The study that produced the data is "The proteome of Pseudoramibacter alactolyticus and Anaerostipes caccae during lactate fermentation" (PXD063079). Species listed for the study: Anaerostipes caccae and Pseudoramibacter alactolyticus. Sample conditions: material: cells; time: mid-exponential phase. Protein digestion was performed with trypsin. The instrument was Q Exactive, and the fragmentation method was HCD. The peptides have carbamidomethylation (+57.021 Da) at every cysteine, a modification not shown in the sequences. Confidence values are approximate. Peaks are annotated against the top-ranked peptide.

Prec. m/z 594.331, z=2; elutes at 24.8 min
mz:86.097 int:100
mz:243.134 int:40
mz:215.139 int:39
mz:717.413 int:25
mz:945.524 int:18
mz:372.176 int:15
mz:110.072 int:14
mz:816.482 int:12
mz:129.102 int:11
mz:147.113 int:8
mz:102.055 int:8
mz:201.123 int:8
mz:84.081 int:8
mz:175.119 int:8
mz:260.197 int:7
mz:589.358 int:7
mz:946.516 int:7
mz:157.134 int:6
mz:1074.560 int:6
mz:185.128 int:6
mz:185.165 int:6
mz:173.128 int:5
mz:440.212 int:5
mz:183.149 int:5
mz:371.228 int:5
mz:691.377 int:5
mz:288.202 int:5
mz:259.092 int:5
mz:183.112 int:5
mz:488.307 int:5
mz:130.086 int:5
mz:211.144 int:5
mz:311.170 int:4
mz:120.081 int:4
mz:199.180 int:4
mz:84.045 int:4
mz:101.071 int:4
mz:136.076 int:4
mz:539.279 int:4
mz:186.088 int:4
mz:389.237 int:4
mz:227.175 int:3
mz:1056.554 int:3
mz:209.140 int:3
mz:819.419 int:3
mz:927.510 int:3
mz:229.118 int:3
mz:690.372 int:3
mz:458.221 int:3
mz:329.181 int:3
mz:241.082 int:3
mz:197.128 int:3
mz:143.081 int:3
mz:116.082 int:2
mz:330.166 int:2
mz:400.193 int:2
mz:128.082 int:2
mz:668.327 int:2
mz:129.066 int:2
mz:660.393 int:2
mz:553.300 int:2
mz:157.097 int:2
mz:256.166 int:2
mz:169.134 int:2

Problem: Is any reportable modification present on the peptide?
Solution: None.

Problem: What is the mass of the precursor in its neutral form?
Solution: Result 1186.647 Da; calc: (m/z − 1.00728) × 2.

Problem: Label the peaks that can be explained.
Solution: 147.113 y1 +K | 260.197 y2 +L | 389.237 y3 +E | 488.307 y4 +V | 589.358 y5 +T | 660.393 y6 +A | 717.413 y7 +G | 816.482 y8 +V | 945.524 y9 +E | 1074.560 y10 +E | 243.134 b2 +IE | 372.176 b3 +E | 129.102 y1-H2O | 130.086 y1-NH3 | 371.228 y3-H2O | 927.510 y9-H2O | 1056.554 y10-H2O | 215.139 a2 | 101.071 internal GA-CO | 129.066 internal GA | 157.097 internal VG | 173.128 internal TV-CO | 183.112 internal TV-H2O | 201.123 internal TV | 229.118 internal EV | 241.082 internal EE-H2O | 259.092 internal EE | 329.181 internal VGAT | 330.166 internal TVE | 84.045 imm E-H2O | 84.081 imm K-NH3 | 86.097 imm L/I | 102.055 imm E

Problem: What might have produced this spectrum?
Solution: IEEVGATVELK (very high, 99%)

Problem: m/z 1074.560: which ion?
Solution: The peak at m/z 1074.560 belongs to y10, i.e. the last 10 residues (EEVGATVELK), charge 1+.

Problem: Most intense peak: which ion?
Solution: You are looking at imm L/I at m/z 86.097, which corresponds to the immonium ion of leucine or isoleucine.

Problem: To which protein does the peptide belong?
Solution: Large ribosomal subunit protein bL12 (rplL, E6MHS8, Pseudoramibacter alactolyticus), residues 115 to 125.